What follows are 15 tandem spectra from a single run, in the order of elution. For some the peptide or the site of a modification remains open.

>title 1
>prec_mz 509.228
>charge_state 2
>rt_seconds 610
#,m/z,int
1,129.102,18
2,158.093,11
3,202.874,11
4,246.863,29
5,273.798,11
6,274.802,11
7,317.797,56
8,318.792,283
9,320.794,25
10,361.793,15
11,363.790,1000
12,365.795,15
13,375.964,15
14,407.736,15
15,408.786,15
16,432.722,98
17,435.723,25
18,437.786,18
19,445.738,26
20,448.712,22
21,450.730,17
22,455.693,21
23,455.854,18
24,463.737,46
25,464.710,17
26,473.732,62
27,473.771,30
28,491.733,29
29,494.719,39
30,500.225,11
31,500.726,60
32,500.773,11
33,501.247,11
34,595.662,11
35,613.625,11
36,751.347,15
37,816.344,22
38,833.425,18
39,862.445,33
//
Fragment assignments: none made
Call: not identified

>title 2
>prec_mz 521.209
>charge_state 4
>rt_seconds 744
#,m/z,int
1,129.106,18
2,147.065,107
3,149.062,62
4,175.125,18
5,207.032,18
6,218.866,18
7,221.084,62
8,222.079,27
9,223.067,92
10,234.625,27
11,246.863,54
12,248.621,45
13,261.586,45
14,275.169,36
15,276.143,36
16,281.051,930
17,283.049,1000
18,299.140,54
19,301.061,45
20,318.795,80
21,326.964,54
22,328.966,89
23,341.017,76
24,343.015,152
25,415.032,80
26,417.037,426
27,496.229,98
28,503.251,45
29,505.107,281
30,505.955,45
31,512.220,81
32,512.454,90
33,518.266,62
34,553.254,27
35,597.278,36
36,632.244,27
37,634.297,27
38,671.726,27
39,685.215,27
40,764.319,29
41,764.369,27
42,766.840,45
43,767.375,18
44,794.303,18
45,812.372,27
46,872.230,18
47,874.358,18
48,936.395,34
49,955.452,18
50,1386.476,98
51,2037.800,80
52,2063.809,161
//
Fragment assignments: none made
Call: no reliable match

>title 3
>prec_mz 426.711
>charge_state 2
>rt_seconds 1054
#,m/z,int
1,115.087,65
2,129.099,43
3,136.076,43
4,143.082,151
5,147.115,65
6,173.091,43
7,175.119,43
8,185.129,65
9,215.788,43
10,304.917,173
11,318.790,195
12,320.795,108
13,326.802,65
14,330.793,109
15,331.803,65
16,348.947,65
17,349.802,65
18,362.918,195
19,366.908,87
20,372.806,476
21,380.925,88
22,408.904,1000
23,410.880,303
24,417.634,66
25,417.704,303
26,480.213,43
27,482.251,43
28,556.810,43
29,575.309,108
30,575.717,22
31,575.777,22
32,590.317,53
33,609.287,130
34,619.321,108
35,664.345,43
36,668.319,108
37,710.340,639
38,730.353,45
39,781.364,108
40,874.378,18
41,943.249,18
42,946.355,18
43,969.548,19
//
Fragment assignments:
  147.115 y1
  609.287 y5
  710.340 y6
  781.364 y7
  143.082 b2
  115.087 a2
  417.704 precursor-18(2+)
Call: AATEDAFK (prob. 60%) / anything else (prob. 40%)

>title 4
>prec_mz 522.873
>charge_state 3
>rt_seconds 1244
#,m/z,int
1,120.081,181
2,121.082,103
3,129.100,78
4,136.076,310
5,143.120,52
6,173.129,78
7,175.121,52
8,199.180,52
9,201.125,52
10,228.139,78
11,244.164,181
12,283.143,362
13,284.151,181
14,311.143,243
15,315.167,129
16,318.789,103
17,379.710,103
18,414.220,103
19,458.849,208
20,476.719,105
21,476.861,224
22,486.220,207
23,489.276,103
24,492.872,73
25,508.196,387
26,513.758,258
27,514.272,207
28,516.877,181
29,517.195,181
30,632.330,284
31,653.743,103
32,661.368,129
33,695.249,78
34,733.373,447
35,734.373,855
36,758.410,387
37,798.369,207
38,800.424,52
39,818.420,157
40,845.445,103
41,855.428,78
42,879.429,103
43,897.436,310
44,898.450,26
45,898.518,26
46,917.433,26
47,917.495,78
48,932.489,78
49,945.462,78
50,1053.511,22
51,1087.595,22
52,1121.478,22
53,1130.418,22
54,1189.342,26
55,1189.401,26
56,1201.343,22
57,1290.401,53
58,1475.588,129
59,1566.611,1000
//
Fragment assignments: none made
Call: unassigned

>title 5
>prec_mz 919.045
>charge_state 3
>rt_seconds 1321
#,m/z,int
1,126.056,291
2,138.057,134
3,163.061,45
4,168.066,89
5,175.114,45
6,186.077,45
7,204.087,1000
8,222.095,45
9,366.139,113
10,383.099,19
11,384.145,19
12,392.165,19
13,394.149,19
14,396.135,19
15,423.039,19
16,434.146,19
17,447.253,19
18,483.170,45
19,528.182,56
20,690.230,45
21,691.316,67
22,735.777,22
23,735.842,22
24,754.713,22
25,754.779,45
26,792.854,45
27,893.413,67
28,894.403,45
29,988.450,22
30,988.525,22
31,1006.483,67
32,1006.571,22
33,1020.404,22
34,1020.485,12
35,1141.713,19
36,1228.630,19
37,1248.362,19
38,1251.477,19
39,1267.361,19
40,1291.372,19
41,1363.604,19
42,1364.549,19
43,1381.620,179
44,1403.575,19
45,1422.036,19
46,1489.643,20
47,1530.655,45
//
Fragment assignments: none made
Call: not identified

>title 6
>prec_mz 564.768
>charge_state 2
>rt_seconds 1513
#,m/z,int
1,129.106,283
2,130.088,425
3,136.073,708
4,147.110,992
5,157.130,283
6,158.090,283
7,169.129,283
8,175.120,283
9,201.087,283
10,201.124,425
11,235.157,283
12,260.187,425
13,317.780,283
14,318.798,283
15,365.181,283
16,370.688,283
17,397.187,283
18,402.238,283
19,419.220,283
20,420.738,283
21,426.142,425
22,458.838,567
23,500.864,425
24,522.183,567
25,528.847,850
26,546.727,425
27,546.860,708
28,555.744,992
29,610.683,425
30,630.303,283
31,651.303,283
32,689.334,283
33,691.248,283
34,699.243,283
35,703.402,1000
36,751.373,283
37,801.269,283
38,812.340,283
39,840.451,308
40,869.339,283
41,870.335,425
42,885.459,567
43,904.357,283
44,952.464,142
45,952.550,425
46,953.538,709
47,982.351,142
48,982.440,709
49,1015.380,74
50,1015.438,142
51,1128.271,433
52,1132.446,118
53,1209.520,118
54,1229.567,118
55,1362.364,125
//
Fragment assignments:
  147.110 y1
  703.402 y7
  840.451 y8
  420.738 y8(2+)
  426.142 b3
  699.243 b6
  812.340 b7
  869.339 b8
  982.440 b9
  130.088 y1-17
Call: (+42.01)-MDHSEGIGIK (prob. 60%) / anything else (prob. 40%)

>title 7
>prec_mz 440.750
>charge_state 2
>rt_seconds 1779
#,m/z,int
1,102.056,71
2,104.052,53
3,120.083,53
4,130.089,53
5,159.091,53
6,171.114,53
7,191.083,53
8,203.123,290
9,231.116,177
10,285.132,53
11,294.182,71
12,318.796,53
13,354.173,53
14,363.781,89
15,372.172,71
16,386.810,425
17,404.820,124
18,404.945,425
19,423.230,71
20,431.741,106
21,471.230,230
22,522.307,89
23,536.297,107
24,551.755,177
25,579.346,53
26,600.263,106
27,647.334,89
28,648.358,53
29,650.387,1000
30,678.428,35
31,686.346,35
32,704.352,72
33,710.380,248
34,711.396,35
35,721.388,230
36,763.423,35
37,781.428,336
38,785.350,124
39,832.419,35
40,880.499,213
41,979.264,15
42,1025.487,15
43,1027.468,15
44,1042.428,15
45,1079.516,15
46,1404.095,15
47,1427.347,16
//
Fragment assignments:
  294.182 y2
  579.346 y5
  650.387 y6
  781.428 y7
  231.116 b2
  130.089 y1-17
  763.423 y7-18
  203.123 a2
  431.741 precursor-18(2+)
  880.499 precursor
  104.052 imm M
  120.083 imm F
Call: VMATLAFK (prob. 65%) / anything else (prob. 35%)

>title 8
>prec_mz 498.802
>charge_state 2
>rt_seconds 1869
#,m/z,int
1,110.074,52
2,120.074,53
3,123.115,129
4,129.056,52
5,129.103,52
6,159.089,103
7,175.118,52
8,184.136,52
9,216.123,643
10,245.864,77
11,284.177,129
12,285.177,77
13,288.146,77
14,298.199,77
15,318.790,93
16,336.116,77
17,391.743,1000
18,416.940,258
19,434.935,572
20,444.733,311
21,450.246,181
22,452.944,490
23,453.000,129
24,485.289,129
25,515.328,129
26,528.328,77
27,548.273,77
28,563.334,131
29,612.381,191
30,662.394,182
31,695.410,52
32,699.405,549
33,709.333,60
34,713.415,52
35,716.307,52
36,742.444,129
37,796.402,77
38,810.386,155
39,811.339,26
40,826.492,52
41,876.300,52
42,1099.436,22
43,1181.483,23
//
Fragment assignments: none made
Call: none found

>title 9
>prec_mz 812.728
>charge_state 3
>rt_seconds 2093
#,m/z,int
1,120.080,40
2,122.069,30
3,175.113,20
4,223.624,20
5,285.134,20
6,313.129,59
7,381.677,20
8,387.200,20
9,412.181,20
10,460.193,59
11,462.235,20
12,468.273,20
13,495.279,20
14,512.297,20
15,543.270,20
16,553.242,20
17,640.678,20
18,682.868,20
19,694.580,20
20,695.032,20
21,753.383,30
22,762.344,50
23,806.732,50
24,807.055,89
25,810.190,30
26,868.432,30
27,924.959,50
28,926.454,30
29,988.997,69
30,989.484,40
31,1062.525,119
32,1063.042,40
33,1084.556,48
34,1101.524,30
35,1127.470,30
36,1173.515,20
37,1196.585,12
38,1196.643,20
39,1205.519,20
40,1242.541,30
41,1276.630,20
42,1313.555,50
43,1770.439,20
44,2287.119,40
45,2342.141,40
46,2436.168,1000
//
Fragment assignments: none made
Call: unidentified

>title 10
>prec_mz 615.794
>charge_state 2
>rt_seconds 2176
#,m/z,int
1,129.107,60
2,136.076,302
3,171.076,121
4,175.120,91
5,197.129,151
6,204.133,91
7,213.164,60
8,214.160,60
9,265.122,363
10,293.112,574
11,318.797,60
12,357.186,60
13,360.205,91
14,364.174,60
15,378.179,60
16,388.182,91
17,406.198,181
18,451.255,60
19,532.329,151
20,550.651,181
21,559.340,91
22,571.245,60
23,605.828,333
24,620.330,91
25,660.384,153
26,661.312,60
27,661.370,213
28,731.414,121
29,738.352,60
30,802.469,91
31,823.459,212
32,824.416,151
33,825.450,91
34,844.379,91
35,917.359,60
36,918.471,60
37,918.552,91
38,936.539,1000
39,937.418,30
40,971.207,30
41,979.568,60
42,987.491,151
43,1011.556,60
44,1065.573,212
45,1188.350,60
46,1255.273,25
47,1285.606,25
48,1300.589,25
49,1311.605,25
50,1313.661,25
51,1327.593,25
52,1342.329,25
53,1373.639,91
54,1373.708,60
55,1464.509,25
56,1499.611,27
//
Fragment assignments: none made
Call: none found

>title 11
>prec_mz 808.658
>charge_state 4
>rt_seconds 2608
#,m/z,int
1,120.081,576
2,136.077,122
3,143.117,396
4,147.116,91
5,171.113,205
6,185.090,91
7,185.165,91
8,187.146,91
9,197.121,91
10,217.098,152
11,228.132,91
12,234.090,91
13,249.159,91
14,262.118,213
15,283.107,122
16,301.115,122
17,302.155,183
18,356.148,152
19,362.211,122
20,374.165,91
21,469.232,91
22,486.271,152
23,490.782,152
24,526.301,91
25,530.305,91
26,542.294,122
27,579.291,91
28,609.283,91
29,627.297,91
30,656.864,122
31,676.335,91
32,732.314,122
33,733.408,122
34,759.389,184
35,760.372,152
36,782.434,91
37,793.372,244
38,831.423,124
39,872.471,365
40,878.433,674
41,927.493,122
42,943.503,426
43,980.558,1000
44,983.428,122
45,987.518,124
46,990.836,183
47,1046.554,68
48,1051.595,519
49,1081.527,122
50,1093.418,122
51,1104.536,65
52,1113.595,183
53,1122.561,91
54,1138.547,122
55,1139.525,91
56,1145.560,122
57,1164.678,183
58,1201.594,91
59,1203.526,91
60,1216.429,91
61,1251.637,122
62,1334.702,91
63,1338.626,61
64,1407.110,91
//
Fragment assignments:
  980.558 y10
  490.782 y10(2+)
  1051.595 y11
  526.301 y11(2+)
  1164.678 y12
  733.408 y15(2+)
  1251.637 y24(2+)
  872.471 y25(3+)
  990.836 y28(3+)
  262.118 b2
  302.155 internal GIM
  356.148 internal PEE
  469.232 internal PEEI
  486.271 internal PGFLA
  627.297 internal PEEITG
  120.081 imm F
Call: FNPEEITGIMKDFDEPGFLAPTGLHLGGTK (prob. 60%) / anything else (prob. 40%)

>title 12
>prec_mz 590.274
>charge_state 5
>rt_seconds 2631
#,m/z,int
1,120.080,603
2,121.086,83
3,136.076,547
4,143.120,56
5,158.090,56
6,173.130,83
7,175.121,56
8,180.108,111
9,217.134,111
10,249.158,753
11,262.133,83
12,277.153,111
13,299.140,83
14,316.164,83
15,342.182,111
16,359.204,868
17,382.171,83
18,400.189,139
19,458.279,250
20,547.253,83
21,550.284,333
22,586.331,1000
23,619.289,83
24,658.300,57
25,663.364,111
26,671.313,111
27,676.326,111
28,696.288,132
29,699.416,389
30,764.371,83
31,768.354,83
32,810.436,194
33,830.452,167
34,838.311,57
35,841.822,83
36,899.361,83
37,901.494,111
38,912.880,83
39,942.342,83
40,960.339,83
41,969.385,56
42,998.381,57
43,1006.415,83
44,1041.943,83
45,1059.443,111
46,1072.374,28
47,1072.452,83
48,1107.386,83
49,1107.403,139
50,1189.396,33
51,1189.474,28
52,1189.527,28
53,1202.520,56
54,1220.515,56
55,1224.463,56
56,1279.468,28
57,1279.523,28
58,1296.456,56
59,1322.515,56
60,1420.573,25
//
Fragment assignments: none made
Call: unknown

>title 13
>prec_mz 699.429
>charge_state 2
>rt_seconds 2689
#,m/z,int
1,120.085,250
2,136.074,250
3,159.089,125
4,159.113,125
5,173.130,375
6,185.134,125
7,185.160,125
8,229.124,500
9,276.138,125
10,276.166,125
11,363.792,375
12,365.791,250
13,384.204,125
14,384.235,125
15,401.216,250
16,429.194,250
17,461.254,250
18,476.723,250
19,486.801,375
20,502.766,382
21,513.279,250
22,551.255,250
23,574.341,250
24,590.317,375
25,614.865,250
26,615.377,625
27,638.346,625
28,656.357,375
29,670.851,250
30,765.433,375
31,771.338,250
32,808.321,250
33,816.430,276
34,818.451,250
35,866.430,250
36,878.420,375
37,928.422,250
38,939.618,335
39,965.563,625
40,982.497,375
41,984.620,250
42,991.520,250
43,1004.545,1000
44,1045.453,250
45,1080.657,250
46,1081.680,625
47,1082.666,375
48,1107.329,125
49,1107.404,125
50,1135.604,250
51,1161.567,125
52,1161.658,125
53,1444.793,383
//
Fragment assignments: none made
Call: unassigned

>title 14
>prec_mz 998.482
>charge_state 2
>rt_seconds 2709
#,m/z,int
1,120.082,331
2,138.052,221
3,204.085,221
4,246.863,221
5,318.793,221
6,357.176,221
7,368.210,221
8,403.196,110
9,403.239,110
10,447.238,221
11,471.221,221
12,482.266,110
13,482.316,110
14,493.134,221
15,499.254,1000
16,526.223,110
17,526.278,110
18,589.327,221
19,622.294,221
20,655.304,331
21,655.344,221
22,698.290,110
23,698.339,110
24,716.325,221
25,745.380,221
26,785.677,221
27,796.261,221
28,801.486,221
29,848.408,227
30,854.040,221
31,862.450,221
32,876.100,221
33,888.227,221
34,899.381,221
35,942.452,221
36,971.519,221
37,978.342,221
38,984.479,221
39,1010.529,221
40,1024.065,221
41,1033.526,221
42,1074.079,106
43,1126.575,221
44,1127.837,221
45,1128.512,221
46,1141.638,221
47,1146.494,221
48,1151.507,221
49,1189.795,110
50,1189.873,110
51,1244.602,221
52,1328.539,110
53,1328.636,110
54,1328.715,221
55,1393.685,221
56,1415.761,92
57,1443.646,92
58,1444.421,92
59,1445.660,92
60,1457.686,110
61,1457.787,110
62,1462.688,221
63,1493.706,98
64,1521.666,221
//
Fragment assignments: none made
Call: no confident match

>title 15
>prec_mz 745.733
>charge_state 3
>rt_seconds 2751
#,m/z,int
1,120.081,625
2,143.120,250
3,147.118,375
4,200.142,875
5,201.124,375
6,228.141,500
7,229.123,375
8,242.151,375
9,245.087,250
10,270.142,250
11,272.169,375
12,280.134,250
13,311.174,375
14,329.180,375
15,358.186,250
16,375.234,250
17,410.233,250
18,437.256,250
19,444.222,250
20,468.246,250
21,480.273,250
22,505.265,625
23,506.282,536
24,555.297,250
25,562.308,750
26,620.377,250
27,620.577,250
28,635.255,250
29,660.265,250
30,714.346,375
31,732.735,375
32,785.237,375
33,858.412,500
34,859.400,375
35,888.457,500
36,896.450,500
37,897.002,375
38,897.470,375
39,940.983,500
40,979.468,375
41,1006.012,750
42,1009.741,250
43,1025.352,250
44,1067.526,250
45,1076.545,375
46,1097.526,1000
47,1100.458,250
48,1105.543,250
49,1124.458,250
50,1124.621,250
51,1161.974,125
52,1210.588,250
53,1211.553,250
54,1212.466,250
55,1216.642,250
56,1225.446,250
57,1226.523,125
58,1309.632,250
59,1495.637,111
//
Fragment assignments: none made
Call: no confident match

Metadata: The sample was sourced from Actinidia chinensis. Extracellular vesicles (pollensomes) were isolated from the medium of kiwi pollen germinated in vitro and profiled by proteomics. The aim was to characterise the vesicle proteome and its markers such as ALIX homolog. EVs pelleted by ultracentrifugation (100000 g) from germination medium, lysed in RIPA, S-trap trypsin digestion, RP-HPLC (C18 microflow) on TripleTOF 6600+, data-dependent acquisition (Top 30). Conditions of this sample: material: extracellular vesicles from pollen; treatment: germinated pollen; medium: germination medium (10% sucrose, boric acid, calcium nitrate). Digested with trypsin. Instrument | TripleTOF 6600.